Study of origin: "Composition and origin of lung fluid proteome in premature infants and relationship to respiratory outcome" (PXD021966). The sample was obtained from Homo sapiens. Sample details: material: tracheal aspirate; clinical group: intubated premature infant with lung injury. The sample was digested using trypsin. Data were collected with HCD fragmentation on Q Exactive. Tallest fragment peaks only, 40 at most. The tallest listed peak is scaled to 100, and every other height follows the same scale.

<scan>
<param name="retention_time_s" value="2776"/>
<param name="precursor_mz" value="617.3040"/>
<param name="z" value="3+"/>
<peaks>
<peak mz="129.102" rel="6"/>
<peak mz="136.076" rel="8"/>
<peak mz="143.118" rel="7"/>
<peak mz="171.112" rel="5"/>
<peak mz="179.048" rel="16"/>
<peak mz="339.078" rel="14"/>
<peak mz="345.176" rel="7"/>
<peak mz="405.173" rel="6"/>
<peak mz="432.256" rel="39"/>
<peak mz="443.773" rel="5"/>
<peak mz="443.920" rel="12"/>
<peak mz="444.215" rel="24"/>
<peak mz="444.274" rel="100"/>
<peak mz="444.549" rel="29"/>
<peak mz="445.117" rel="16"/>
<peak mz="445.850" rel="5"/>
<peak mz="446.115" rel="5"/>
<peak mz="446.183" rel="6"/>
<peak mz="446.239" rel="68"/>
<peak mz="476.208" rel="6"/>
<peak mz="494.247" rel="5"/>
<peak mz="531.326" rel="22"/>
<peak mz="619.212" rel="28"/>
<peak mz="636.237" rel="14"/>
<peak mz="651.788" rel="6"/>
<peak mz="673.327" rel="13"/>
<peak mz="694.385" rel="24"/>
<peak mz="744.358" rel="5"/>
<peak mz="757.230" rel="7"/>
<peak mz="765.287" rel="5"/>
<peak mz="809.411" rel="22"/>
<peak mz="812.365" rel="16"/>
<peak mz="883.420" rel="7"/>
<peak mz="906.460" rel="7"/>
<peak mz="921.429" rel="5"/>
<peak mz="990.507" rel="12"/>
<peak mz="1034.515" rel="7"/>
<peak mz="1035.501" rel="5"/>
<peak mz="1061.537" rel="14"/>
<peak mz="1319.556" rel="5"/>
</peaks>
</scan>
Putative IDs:
1. KTDPPSADAGTDYVGISR - 0.90
Calculated monoisotopic mass: 1848.8854 Da | Bond coverage: 7 of 17 | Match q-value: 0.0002 | From protein: FRAS1-related extracellular matrix protein 2 (FREM2, Q5SZK8) | Protein positions: 2049-2066 | Taxon: Homo sapiens | Order not fixed by the main ion series: K1-D3, P4-D8, G10-T11, G15-R18
Annotated peaks:
y4	432.26
y5 +V	531.33
y6 +Y	694.39
y7 +D	809.41
b3 +KTD	345.18
b8	812.37
b9 +A	883.42
b13	1319.56
y15-H2O++	744.36
b13-NH3++	651.79
imm. Y	136.08